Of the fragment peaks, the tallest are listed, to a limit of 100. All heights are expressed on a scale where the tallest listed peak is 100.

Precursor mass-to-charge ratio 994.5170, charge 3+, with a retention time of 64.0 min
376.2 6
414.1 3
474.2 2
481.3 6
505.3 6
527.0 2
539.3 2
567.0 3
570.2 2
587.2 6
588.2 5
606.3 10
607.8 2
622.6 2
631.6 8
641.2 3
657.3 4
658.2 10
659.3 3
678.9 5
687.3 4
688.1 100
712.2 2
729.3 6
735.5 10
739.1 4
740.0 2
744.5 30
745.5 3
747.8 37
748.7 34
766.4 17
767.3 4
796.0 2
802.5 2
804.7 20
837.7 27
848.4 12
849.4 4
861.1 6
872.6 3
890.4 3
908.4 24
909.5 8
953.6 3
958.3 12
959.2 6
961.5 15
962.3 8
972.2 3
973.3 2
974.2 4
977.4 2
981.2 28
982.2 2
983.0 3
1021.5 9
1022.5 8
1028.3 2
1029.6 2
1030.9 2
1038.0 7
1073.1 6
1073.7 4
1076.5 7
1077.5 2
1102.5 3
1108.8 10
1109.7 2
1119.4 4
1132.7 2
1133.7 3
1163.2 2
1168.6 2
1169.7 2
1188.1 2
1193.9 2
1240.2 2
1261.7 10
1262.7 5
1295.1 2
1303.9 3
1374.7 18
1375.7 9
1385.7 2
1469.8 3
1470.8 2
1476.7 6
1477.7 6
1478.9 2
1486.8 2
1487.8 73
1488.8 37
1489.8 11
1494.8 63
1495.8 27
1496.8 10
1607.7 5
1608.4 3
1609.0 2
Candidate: (+229.16)-DDQFLLDGQLLPDNFIAAC(+57.02)TEK(+229.16) (confidence 99%)
Modifications: a TMT 6/10/11-plex tag on the N-terminus, carbamidomethylation on C19 and a TMT 6/10/11-plex tag on K22
Molecular formula: C127[13C]8H211N29[15N]2O42S
Mass error: +1.1 ppm
Intensity explained: 69%
Cleavages seen: 15 of 21
Species: Homo sapiens
Order not shown by the fragments: D1-L5, P12-N14
Identified fragments: 376.2 = y1, 505.3 = y2, 606.3 = y3, 688.1 = b10^2, 735.5 = b11-H2O^2 or b4, 744.5 = b11^2, 747.8 = y11^2, 766.4 = y4, 767.3 = y4 M+1, 804.7 = y12^2, 848.4 = b5, 849.4 = b5 M+1, 861.1 = y13^2, 908.4 = y6, 909.5 = y6 M+1, 953.6 = y15^2, 961.5 = b6, 962.3 = b6 M+1, 981.2 = b15^2, 1021.5 = y7, 1022.5 = y7 M+1, 1073.1 = b17^2, 1076.5 = b7, 1077.5 = b7 M+1, 1108.8 = b18^2, 1133.7 = b8, 1168.6 = y8, 1169.7 = y8 M+1, 1261.7 = b9 or y20^2, 1374.7 = b10, 1375.7 = b10 M+1, 1469.8 = b11-H2O, 1476.7 = y11-H2O, 1487.8 = b11, 1488.8 = b11 M+1, 1494.8 = y11, 1495.8 = y11 M+1

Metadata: The sample material stems from Homo sapiens. Sample details: material: cell line lysate. Protein cleavage by trypsin. Fragmentation: CID; instrument: Orbitrap Fusion. Fragment m/z values are accurate only to about 0.5.